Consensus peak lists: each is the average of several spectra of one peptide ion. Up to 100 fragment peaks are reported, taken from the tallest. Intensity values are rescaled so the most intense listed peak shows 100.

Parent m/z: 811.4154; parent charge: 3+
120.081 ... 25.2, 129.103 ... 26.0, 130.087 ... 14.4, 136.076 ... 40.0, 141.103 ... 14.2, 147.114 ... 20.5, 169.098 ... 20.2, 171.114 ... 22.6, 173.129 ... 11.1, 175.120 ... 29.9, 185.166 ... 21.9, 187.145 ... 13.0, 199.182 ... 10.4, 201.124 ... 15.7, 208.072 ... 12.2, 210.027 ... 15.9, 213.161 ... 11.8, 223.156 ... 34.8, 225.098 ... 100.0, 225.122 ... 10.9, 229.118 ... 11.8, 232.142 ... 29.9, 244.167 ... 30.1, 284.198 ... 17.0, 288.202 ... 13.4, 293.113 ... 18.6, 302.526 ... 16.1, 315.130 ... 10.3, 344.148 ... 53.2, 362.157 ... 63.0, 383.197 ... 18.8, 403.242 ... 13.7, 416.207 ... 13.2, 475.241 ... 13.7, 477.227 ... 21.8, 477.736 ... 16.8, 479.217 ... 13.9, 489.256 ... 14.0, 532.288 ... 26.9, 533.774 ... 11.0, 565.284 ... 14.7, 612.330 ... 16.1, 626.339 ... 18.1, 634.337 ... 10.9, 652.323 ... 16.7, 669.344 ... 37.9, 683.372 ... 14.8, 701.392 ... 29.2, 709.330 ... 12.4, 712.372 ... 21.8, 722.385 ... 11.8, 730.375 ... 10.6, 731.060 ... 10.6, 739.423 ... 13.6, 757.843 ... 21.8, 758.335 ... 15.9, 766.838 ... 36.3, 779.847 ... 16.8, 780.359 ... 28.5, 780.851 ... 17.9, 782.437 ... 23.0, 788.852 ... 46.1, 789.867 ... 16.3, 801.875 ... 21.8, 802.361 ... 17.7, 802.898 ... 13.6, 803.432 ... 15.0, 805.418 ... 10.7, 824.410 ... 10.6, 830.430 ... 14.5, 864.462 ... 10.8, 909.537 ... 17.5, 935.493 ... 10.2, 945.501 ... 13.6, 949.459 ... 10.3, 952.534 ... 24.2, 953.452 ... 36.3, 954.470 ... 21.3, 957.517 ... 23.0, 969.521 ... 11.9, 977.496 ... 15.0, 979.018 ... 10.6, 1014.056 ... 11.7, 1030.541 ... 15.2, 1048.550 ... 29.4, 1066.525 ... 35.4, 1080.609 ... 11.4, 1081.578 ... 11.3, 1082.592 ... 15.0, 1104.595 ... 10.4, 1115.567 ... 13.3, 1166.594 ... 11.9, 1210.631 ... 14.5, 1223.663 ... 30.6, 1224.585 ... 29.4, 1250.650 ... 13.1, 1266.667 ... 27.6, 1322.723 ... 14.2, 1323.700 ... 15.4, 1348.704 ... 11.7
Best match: SHHISVYEIVGEEGLLHEK[Carbamyl]GR 99%
Formula: C106H166N32O34
Monoisotopic mass: 2431.2244 Da
Intensity explained: 41%
Bonds covered: 16 of 20
Order not fixed by the main ion series: S1-H2, S5-Y7, G14-L15
Assignments: 136.08 (imm. Y) | 175.12 (y1) | 225.10 (b2) | 229.12 (b4-H2O++) | 232.14 (y2) | 284.20 (int(GLL)) | 344.15 (b3-H2O) | 362.16 (b3) | 383.20 (y6-NH3++) | 403.24 (y3) | 475.24 (b4) | 477.23 (b8++) | 477.74 (b8++ 13C) | 479.22 (int(SVYE)) | 532.29 (y4) | 533.77 (b9++) | 634.34 (y11++) | 652.32 (y5-NH3) | 669.34 (y5) | 782.44 (y6) | 805.42 (parent-H2O+++) | 824.41 (b7) | 935.49 (y8-NH3) | 952.53 (y8) | 953.45 (b8) | 954.47 (b8 13C) | 1048.55 (b9-H2O) | 1066.53 (b9) | 1081.58 (y9) | 1082.59 (y9 13C) | 1104.60 (y19++) | 1210.63 (y10) | 1348.70 (y12-H2O)

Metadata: Species of origin: Escherichia coli. Fragmentation: HCD.